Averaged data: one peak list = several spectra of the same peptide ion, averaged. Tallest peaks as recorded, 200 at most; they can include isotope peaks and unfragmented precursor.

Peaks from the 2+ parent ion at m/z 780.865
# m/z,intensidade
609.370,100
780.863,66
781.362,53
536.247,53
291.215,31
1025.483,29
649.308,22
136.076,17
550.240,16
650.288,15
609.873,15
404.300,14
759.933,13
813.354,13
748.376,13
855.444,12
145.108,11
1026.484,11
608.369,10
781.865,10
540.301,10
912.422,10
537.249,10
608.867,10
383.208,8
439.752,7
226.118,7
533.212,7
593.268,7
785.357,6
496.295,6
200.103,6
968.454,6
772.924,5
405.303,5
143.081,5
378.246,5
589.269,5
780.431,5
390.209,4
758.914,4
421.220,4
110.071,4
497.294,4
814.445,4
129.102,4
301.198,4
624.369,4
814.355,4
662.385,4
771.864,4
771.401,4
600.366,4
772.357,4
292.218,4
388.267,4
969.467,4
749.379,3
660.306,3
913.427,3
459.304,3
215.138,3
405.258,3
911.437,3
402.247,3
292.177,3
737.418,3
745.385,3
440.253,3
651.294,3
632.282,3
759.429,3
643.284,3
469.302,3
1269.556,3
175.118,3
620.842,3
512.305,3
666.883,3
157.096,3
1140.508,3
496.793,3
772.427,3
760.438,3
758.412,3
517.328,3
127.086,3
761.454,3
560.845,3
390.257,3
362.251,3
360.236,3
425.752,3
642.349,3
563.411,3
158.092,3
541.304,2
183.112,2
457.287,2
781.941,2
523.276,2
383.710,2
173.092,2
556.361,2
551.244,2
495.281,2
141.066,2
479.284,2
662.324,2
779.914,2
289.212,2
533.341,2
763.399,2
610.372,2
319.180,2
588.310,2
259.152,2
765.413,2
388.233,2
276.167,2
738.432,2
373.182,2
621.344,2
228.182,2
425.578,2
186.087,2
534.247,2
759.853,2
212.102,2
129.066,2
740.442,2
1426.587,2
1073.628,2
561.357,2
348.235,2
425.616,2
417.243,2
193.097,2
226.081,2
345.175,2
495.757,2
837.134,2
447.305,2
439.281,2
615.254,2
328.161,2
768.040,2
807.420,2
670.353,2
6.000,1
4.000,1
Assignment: [iTRAQ4plex]-FEDGGYVVC[Carbamidomethyl]NTR (prob. 0.99)
PTMs: an iTRAQ 4-plex tag on the N-terminus and carbamidomethylation on C9; Explained intensity: 46%; Order taken from the database: none
Ion assignments:
m/z 136.076: imm Y
m/z 145.108: cleaved tag
m/z 158.092: y1-NH3
m/z 175.118: y1
m/z 276.167: y2
m/z 292.177: b1
m/z 373.182: y3-NH3
m/z 390.209: y3
m/z 421.220: b2
m/z 533.212: y4-NH3
m/z 536.247: b3
m/z 537.249: b3 iso1
m/z 550.240: y4
m/z 551.244: y4 iso1
m/z 593.268: b4
m/z 632.282: b5-H2O
m/z 649.308: y5
m/z 650.288: b5
m/z 651.294: b5 iso1
m/z 748.376: y6
m/z 749.379: y6 iso1
m/z 771.864: precursor-H2O++
m/z 772.357: precursor-H2O++ iso1
m/z 780.863: precursor++
m/z 781.362: precursor++ iso1
m/z 781.865: precursor++ iso2
m/z 785.357: a6
m/z 813.354: b6
m/z 814.355: b6 iso1
m/z 911.437: y7
m/z 912.422: b7
m/z 913.427: b7 iso1
m/z 968.454: y8
m/z 969.467: y8 iso1
m/z 1025.483: y9
m/z 1026.484: y9 iso1
m/z 1140.508: y10
m/z 1269.556: y11

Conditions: The material is from Plasmodium falciparum. Acquired with HCD fragmentation.